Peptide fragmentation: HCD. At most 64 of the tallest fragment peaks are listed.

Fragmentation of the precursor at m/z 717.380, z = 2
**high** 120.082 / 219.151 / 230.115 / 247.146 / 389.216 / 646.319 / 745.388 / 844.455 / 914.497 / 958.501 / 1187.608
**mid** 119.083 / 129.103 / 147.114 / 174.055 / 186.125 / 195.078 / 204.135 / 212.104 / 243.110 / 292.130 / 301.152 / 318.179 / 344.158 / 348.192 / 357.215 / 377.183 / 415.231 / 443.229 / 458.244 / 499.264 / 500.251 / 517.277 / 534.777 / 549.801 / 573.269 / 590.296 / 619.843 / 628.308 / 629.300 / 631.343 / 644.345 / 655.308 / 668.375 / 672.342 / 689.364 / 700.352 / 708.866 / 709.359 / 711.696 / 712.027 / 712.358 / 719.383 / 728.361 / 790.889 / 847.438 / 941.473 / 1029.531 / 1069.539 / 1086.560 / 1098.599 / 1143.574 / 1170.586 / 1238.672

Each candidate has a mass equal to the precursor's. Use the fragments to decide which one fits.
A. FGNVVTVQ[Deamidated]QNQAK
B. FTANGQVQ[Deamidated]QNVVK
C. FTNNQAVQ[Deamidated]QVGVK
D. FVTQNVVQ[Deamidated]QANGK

Option D.

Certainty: very high
Fragment ions: 147.114 y1, 204.135 y2, 318.179 y3, 389.216 y4, 517.277 y5, 646.319 y6, 745.388 y7, 844.455 y8, 958.501 y9, 1086.560 y10, 1187.608 y11, 247.146 b2, 348.192 b3, 590.296 b5, 689.364 b6, 129.103 y1-18, 186.125 y2-18, 301.152 y3-17, 500.251 y5-17, 728.361 y7-17, 941.473 y9-17, 1069.539 y10-17, 1170.586 y11-17, 458.244 b4-18, 573.269 b5-17, 672.342 b6-17, 219.151 a2, 708.866 precursor-17^2, 212.104 internal TQ-18, 230.115 internal TQ, 243.110 internal QN, 344.158 internal TQN, 443.229 internal VTQN, 120.082 F immonium